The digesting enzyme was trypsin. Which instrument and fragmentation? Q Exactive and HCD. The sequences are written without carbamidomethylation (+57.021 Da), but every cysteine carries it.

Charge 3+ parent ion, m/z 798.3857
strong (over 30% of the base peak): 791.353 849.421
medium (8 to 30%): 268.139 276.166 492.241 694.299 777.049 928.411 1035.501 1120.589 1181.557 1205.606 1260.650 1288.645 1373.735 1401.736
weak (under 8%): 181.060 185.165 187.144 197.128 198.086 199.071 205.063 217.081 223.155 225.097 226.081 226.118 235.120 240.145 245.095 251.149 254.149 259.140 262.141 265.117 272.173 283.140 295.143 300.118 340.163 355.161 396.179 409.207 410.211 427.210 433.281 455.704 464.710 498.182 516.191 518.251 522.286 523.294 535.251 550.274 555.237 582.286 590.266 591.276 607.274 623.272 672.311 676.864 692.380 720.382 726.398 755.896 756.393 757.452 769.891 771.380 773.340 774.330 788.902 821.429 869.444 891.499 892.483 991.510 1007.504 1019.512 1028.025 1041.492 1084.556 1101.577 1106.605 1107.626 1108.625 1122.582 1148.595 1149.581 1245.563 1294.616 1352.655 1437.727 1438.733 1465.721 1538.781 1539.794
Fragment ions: y2 (276.166), y4 (492.241), y5 (607.274), y6 (694.299), y7 (791.353), y7 2+ (396.179), y8 (928.411), y8 2+ (464.710), y9 (1041.492), y11 (1245.563), y11 2+ (623.272), b2 (268.139), b5 (550.274), b7 (720.382), b8 (849.421), b9 (1035.501), b9 2+ (518.251), b10 (1148.595), b11 (1205.606), b12 (1352.655), b13 (1465.721), y2-NH3 (259.140), y7-H2O (773.340), y7-NH3 (774.330), y8-H2O 2+ (455.704), y11-CH4SO (1181.557), y11-CH4SO 2+ (591.276), b6-NH3 (590.266), b6-H2O 2+ (295.143), b12-CH4SO (1288.645), b13-CH4SO (1401.736), b14-CH4SO (1538.781), a2 (240.145), a7 (692.380), a8 (821.429), a9 (1007.504), a10 (1120.589), a13 (1437.727), precursor-CH4SO 3+ (777.049), internal SE-H2O (199.071), internal GM[Oxidation] (205.063), internal SE (217.081), internal IH-CO (223.155), internal HP (235.120), internal IH (251.149), internal PGQ (283.140), internal PSD (300.118), internal PGQG (340.163), internal PSDSE (516.191), internal PGQGLE (582.286), a13 isotope (1438.733), b14-CH4SO isotope (1539.794)
Best candidate: [Gln->pyro-Glu]-QRPGQGLEWIGM[Oxidation]IHPSDSETR (high, 99%)
Mods: cyclisation to pyroglutamate on the N-terminus and oxidation on M12 | Mass error: +5.1 ppm | Share of listed intensity explained: 75% | Measured neutral mass: 2392.135 Da | Order not fixed by the main ion series: Q1-R2, P3-Q5, G6-L7, S18-E19, T20-R21